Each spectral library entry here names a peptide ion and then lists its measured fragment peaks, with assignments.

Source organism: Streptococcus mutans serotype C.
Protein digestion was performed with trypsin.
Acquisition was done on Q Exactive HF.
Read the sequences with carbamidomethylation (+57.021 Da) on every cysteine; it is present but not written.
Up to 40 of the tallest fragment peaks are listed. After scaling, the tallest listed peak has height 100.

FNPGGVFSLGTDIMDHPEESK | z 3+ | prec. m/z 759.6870
[212.1025,69%] [internal NP]
[217.0974,68%] [internal FS-18]
[227.1032,17%] [internal PE]
[234.1455,34%] [y2]
[235.1094,14%] [internal FS]
[245.0917,36%] [b2-17]
[262.1175,41%] [b2]
[283.1757,79%]
[303.6791,23%]
[311.1708,66%] [internal PGGV]
[341.2190,14%]
[430.2482,19%]
[456.1894,15%] [b5-17]
[458.2390,25%] [internal PGGVF]
[527.2619,14%]
[568.3796,15%]
[589.2820,100%] [y5]
[726.3417,52%] [y6]
[779.4396,20%]
[779.8564,14%] [y14^2+]
[841.3678,27%] [y7]
[848.4285,16%]
[853.3823,21%] [y15^2+]
[856.4091,68%]
[871.4609,16%]
[905.9451,14%]
[908.4755,14%]
[931.4502,24%] [y17^2+]
[972.4100,45%] [y8]
[1008.4703,16%] [y19^2+]
[1009.5249,30%]
[1011.4915,14%]
[1085.4933,25%] [y9]
[1200.5078,20%] [y10]
[1301.5597,18%] [y11]
[1358.5909,68%] [y12]
[1471.6794,17%] [y13]
[1472.6747,19%] [y13 isotope]
[1558.6989,23%] [y14]
[1711.8036,30%]
Reliability: high